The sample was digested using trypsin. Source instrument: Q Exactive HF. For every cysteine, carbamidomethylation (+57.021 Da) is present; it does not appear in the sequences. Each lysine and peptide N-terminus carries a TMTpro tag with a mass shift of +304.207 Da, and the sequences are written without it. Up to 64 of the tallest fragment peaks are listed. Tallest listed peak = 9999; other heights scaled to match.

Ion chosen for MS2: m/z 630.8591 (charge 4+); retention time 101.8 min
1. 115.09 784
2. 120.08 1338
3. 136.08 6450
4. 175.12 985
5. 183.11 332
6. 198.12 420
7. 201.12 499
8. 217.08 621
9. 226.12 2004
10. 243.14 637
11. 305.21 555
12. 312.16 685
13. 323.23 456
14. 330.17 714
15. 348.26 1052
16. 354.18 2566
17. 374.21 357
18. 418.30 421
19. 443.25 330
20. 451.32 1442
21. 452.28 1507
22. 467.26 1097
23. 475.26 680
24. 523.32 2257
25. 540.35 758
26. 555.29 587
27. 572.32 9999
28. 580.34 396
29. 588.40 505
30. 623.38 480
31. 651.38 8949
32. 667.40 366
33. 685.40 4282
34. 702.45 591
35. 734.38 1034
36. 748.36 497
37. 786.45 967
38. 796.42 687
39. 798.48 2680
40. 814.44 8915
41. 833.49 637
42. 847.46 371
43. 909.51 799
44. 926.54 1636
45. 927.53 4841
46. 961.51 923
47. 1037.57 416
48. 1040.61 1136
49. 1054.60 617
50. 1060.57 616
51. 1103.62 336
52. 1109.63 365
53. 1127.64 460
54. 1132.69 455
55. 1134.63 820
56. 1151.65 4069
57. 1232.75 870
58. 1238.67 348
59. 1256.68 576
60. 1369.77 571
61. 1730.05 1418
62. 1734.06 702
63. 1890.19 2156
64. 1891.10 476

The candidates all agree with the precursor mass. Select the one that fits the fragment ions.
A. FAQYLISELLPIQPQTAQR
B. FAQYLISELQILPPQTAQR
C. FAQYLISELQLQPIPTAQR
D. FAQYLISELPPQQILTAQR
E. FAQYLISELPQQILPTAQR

Answer: E, FAQYLISELPQQILPTAQR.

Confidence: confident
Peak identities: 572.32 -> y5+ | 651.38 -> b3+ | 814.44 -> b4+ | 136.08 -> imm(Y) | 927.53 -> b5+ | 685.40 -> y6+ | 1151.65 -> y10+ | 798.48 -> y7+ | 354.18 -> int. PQQ | 523.32 -> b2+ | 226.12 -> int. PQ | 926.54 -> y8+ | 452.28 -> b1+ | 120.08 -> imm(F) | 1040.61 -> b6+ | 467.26 -> int. LPQQ | 175.12 -> y1+ | 786.45 -> a4+ | 1134.63 -> y10-NH3+ | 909.51 -> b5-H2O+ | 330.17 -> int. ISE | 312.16 -> int. ISE-H2O | 475.26 -> y4+ | 217.08 -> int. SE | 1054.60 -> y9+ | 555.29 -> y5-NH3+ | 1256.68 -> b8+ | 1369.77 -> b9+ | 305.21 -> intact tag | 201.12 -> int. IS | 623.38 -> a3+ | 1127.64 -> b7+ | 198.12 -> int. PQ-CO | 1037.57 -> y9-NH3+ | 580.34 -> int. PQQIL | 667.40 -> y6-H2O+ | 1109.63 -> b7-H2O+ | 374.21 -> y3+ | 1238.67 -> b8-H2O+ | 183.11 -> int. IS-H2O | 443.25 -> int. LISE